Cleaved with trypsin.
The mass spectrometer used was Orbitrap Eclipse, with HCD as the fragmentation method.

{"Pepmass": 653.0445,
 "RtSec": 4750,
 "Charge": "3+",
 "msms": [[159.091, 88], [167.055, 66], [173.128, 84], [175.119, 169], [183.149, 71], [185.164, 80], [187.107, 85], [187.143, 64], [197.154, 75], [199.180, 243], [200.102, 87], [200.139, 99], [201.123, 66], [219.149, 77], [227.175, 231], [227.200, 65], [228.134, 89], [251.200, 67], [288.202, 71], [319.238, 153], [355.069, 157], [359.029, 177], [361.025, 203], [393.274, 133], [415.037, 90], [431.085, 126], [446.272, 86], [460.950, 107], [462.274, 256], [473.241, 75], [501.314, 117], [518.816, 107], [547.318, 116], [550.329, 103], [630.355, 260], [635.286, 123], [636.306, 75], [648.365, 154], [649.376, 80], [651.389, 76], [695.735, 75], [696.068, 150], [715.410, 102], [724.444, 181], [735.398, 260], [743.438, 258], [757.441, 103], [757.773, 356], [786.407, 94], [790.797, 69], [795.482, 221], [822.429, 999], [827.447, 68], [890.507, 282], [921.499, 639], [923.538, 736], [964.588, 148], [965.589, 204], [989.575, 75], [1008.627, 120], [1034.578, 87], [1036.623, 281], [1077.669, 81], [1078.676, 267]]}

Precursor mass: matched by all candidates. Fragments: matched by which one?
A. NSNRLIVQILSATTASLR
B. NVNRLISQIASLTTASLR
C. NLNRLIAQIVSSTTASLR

Choice C (NLNRLIAQIVSSTTASLR).

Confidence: confident
Fragment annotation: {"173.128": "int SL-CO", "175.119": "y1", "187.107": "int VS", "199.180": "int LI-CO", "200.102": "int AQ", "200.139": "a2", "201.123": "int SL", "227.175": "int LI", "228.134": "b2", "288.202": "y2", "446.272": "y4", "462.274": "b8(2+)", "518.816": "b9(2+)", "547.318": "y5", "630.355": "y6-H2O", "648.365": "y6", "724.444": "b6", "735.398": "y7", "795.482": "b7", "822.429": "y8", "921.499": "y9", "923.538": "b8", "1008.627": "a9", "1034.578": "y10", "1036.623": "b9"}